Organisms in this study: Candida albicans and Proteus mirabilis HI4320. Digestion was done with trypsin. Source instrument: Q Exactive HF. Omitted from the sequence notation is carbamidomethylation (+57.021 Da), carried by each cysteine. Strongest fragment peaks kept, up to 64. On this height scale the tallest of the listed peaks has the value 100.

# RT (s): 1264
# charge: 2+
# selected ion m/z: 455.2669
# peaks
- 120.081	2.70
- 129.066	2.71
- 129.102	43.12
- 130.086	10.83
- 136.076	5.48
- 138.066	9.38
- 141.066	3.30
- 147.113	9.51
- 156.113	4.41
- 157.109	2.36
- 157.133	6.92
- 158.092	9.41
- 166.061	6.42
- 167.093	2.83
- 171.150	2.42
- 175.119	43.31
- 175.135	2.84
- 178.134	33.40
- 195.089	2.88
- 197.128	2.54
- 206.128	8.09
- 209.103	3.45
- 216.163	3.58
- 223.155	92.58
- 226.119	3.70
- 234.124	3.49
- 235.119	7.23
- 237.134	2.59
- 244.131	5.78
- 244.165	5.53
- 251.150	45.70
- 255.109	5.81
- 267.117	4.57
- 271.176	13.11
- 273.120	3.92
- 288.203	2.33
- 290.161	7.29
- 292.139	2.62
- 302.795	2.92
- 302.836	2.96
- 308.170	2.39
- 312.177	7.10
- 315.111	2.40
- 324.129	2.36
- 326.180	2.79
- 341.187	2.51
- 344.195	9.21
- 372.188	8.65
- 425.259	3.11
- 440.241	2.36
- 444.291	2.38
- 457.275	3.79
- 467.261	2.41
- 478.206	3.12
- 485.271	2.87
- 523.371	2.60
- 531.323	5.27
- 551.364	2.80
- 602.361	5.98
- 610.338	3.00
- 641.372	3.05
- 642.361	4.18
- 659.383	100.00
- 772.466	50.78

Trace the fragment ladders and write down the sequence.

From precursor m/z 455.2669 and charge 2+, the neutral mass comes to 908.519 Da.

From a start of water plus a proton (19.018), the y ions read from the C-terminal end:
y1 175.119: +156.101 = R
y2 288.203: +113.084 = L/I
y? 444.291: +156.088 = a gap, perhaps R, or G + V
y? 531.323: +87.032 = S
y? 602.361: +71.038 = A
y? 659.383: +57.022 = G
y? 772.466: +113.083 = L/I
Delta (MH+ - last y): 137.06 = H

b series, read from the N-terminus, starting from a proton (1.007):
b2 251.150: +250.143 = a gap, perhaps H + L/I
b3 308.170: +57.020 = G

Putting the steps together: HLGAS(156.088 Da)LR. This is not a full sequence. Each L may be isoleucine.

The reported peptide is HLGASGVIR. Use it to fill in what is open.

GV weighs 156.090, for the gap of 156.088.
The peptide's calculated mass is 908.519 Da.

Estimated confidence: confident
Peak annotations: y7 at 659.383 | a2 at 223.155 | y8 at 772.466 | b2 at 251.150 | y1 at 175.119 | y2-NH3 at 271.176 | y1-NH3 at 158.092 | b3-H2O at 290.161 | y6 at 602.361 | int. SGV at 244.131 | y5 at 531.323 | y7-NH3 at 642.361 | int. GASG at 273.120 | int. SGV-H2O at 226.119 | y7-H2O at 641.372 | int. GA at 129.066 | b3 at 308.170 | y4 at 444.291 | y1-H2O at 157.109 | y2 at 288.203